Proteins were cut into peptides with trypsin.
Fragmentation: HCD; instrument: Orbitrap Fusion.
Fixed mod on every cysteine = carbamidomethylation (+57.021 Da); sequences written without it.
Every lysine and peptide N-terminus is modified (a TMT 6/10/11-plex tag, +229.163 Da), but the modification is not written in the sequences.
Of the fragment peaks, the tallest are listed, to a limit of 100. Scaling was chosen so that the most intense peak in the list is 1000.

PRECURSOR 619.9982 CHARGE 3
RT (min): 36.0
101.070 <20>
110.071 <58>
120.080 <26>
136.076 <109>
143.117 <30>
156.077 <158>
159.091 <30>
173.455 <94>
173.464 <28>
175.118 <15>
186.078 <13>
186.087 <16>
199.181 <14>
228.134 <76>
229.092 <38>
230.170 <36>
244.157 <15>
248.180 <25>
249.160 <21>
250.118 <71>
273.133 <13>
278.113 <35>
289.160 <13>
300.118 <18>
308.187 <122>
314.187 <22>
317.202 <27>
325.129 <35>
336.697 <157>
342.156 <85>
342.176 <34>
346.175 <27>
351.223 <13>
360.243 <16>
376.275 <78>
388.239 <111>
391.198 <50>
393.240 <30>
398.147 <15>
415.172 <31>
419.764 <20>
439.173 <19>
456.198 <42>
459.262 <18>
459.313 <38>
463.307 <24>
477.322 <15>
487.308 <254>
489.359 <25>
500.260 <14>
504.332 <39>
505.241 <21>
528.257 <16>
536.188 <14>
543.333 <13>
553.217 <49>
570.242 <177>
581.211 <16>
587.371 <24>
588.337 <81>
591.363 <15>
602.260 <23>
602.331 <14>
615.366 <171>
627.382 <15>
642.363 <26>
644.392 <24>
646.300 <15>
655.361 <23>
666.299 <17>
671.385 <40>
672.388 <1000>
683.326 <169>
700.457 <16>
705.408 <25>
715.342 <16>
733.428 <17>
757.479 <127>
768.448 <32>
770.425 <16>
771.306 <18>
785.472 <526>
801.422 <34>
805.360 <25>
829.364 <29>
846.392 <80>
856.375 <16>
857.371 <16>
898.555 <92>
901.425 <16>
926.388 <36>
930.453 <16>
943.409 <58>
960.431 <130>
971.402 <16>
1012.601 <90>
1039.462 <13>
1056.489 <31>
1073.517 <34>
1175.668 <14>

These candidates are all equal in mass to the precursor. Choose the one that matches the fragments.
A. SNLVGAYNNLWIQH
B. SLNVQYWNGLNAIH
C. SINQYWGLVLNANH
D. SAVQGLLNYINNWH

Option D, SAVQGLLNYINNWH.

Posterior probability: 99%
Annotated peaks: 156.077 [y1+]; 342.156 [y2+]; 456.198 [y3+]; 570.242 [y4+]; 683.326 [y5+]; 846.392 [y6+]; 960.431 [y7+]; 1073.517 [y8+]; 317.202 [b1+]; 388.239 [b2+]; 487.308 [b3+]; 615.366 [b4+]; 672.388 [b5+]; 785.472 [b6+]; 898.555 [b7+]; 1012.601 [b8+]; 1175.668 [b9+]; 439.173 [y3-NH3+]; 553.217 [y4-NH3+]; 666.299 [y5-NH3+]; 829.364 [y6-NH3+]; 943.409 [y7-NH3+]; 1056.489 [y8-NH3+]; 655.361 [b5-NH3+]; 768.448 [b6-NH3+]; 360.243 [a2+]; 459.313 [a3+]; 587.371 [a4+]; 644.392 [a5+]; 757.479 [a6+]; 186.087 [QG internal]; 228.134 [VQ internal]; 229.092 [NN internal]; 250.118 [NY-CO internal]; 278.113 [NY internal]; 342.176 [INN internal]; 391.198 [LNY internal]; 415.172 [NNW internal]; 505.241 [NYIN internal]; 528.257 [INNW internal]; 101.070 [imm Q]; 110.071 [imm H]; 136.076 [imm Y]; 159.091 [imm W]; 230.170 [whole tag]